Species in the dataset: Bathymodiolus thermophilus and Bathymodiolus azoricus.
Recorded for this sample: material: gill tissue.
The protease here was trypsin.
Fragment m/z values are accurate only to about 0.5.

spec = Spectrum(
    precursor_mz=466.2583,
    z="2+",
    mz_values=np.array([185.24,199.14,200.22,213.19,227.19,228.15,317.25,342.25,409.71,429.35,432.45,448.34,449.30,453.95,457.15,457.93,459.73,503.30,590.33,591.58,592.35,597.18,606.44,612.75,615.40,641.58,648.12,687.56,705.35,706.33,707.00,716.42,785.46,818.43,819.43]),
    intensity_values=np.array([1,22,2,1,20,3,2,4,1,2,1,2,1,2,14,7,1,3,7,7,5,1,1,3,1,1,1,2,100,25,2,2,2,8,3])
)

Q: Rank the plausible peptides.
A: ILDSADGIK
Estimated probability: 99%

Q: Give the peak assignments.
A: 317.25: y3, 503.30: y5, 590.33: y6, 705.35: y7, 818.43: y8, 227.19: b2, 342.25: b3, 785.46: b8, 199.14: a2, 457.15: precursor-H2O^2+, 706.33: y7 13C, 819.43: y8 13C